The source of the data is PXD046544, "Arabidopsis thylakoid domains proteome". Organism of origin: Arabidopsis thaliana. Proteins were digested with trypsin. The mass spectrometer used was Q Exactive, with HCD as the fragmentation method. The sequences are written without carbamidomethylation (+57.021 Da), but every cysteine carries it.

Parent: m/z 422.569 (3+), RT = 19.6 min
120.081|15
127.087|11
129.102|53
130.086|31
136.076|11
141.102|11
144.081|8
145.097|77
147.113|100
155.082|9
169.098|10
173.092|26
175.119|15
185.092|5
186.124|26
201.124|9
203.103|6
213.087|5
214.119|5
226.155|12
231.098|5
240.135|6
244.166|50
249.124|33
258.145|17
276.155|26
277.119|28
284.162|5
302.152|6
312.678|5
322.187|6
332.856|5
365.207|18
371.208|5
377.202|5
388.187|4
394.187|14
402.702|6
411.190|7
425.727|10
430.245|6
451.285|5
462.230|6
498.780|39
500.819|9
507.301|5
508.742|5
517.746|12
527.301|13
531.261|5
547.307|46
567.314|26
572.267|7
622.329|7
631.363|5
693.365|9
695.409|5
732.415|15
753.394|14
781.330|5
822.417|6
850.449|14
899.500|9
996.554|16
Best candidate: TAPPGFKPPEPK (99%)
Modifications: none
Explained intensity: 59%
Bonds covered: 7 of 11
Precursor neutral mass: 1264.685 Da
Matched peaks:
120.081|15 "Imm-F"
127.087|11 "n/a"
129.102|53 "y(1)-H2O"
130.086|31 "y(1)-NH3"
136.076|11 "n/a"
141.102|11 "AP-CO internal"
144.081|8 "n/a"
145.097|77 "a(2)"
147.113|100 "y(1)"
155.082|9 "b(2)-H2O"
169.098|10 "AP internal"
173.092|26 "b(2)"
175.119|15 "n/a"
185.092|5 "n/a"
186.124|26 "n/a"
201.124|9 "n/a"
203.103|6 "n/a"
213.087|5 "n/a"
214.119|5 "n/a"
226.155|12 "y(2)-H2O"
231.098|5 "n/a"
240.135|6 "n/a"
244.166|50 "y(2)"
249.124|33 "n/a"
258.145|17 "n/a"
276.155|26 "n/a"
277.119|28 "n/a"
284.162|5 "y(5)^2"
302.152|6 "PGF internal"
312.678|5 "n/a"
322.187|6 "n/a"
332.856|5 "y(9)^3"
365.207|18 "y(10)^3"
371.208|5 "n/a"
377.202|5 "n/a"
388.187|4 "n/a"
394.187|14 "n/a"
402.702|6 "n/a"
411.190|7 "n/a"
425.727|10 "n/a"
430.245|6 "PGFK internal"
451.285|5 "n/a"
462.230|6 "n/a"
498.780|39 "y(9)^2"
500.819|9 "n/a"
507.301|5 "n/a"
508.742|5 "n/a"
517.746|12 "n/a"
527.301|13 "PPGFK internal"
531.261|5 "n/a"
547.307|46 "y(10)^2"
567.314|26 "y(5)"
572.267|7 "n/a"
622.329|7 "n/a"
631.363|5 "n/a"
693.365|9 "n/a"
695.409|5 "y(6)"
732.415|15 "n/a"
753.394|14 "n/a"
781.330|5 "n/a"
822.417|6 "n/a"
850.449|14 "n/a"
899.500|9 "y(8)"
996.554|16 "y(9)"